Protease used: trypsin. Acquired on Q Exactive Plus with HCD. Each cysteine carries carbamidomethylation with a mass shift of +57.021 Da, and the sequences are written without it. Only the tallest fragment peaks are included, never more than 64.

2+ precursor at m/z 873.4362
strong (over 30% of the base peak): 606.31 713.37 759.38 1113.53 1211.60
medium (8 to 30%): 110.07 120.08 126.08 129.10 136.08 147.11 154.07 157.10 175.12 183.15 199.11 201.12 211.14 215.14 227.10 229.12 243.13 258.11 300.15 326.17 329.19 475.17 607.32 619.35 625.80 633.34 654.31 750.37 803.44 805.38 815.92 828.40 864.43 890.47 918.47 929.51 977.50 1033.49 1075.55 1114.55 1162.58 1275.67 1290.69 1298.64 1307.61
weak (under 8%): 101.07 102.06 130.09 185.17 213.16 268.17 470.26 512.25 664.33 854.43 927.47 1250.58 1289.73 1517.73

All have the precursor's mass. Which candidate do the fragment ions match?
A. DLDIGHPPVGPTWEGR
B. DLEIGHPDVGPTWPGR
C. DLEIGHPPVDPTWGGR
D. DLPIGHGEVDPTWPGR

D, i.e. DLPIGHGEVDPTWPGR. Totals of matched b and y ions: 5 for A, 8 for B, 5 for C and 18 for D.

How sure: 99%
Annotated peaks: E immonium = 102.06, H immonium = 110.07, y1 = 175.12, LP-CO internal = 183.15, PT internal = 199.11, a2 = 201.12, LP internal = 211.14, b2 = 229.12, PIG internal = 268.17, b3 = 326.17, y3 = 329.19, y11 2+ = 625.80, b6 = 633.34, y12 2+ = 654.31, y6 = 713.37, y14-H2O 2+ = 750.37, y14 2+ = 759.38, y15 2+ = 815.92, y7 = 828.40, p-H2O 2+ = 864.43, a9 = 890.47, b9 = 918.47, y8 = 927.47, b10 = 1033.49, y10 = 1113.53, y11 = 1250.58, y12 = 1307.61, y14 = 1517.73